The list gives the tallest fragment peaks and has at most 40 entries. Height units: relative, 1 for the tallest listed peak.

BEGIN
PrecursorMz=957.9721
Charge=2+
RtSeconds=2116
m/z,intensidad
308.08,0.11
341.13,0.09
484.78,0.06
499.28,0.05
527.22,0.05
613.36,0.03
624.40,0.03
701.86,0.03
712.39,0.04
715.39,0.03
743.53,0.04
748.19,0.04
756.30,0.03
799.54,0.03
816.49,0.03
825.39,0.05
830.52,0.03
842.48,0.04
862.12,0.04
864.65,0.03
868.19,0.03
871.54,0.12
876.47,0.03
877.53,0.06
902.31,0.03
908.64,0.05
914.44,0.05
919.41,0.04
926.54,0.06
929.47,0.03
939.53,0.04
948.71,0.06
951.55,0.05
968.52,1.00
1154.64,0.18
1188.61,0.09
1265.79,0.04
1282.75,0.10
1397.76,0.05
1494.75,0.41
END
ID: SYGIPDQWPPAVTEQAR
ID confidence: 99%
Calculated mass: 1913.9272 Da
Mass error: +1.3 ppm
Matched intensity: 66%
Bonds covered: 8 of 16
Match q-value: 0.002
Order not shown by the fragments: Y2-G3, P10-R17
Identified fragments: 871.54 = y8+, 968.52 = y9+ +P, 484.78 = y9++, 1154.64 = y10+ +W, 1282.75 = y11+ +Q, 1397.76 = y12+ +D, 1494.75 = y13+ +P, 914.44 = y16++ +YGI, 308.08 = b3+ +SYG, 951.55 = y9-NH3+, 1265.79 = y11-NH3+, 929.47 = b8-H2O+, 919.41 = a8+

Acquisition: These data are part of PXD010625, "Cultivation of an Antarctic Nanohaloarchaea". Recorded for this sample: run type: fraction series; organism: Candidatus Nanohaloarchaeum antarcticus with Halorubrum lacusprofundi (enrichment co-culture); material: cells (whole cell protein extract); extract: SDS-PAGE gel slice, in-gel trypsin digest; fraction: gel slice 95-175 kDa. Peptides were generated by digestion with trypsin. Data were collected on Orbitrap Fusion Lumos. Fragments were measured at unit resolution, so match them within 0.5 m/z.